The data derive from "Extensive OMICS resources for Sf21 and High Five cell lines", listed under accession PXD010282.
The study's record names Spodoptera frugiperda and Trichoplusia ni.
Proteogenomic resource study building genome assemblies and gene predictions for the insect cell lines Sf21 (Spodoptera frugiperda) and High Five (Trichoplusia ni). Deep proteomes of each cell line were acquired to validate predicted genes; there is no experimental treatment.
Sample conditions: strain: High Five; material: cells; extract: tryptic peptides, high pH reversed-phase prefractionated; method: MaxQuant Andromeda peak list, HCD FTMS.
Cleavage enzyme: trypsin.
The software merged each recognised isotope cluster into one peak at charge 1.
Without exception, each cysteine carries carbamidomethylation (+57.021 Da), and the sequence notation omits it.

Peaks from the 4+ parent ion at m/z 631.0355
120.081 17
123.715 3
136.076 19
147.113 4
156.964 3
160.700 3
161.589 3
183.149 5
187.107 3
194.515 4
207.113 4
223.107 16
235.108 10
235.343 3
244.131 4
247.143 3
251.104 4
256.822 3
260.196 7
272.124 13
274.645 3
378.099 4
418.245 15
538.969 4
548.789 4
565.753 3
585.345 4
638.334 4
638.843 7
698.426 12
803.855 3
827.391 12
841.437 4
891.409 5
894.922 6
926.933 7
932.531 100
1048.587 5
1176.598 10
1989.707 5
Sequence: GDVFSYAEDDM[+15.9949]VEDPHLSTHLK, 99%
Modifications: oxidation on M11 | Calculated mass: 2520.1115 Da | Mass error: +0.6 ppm | Bonds covered: 11 of 21 | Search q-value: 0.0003 | Source protein: Ubiquitin carboxyl-terminal hydrolase (LOC113501723, A0A7E5WEZ2) | Protein positions: 254-275 | Species: Trichoplusia ni | Measured neutral mass: 2520.113 Da | Residues the ladder does not order: G1-V3, F4-Y6, E8-M11, E13-D14, S18-H20
Fragment assignments:
- y8, 932.531
- imm(Y), 136.076
- imm(F), 120.081
- internal-SY-CO, 223.107
- y7++, 418.245
- b3, 272.124
- y6, 698.426
- internal-FS, 235.108
- y10, 1176.598
- y2, 260.196
- y16++, 926.933
- y16-CH4SO++, 894.922
- y15++, 891.409
- internal-SY, 251.104
- y5, 585.345
- internal-FS-CO, 207.113
- internal-DDM[+15.9949], 378.099
- y11++, 638.334
- a3, 244.131
- y1, 147.113
- internal-VF, 247.143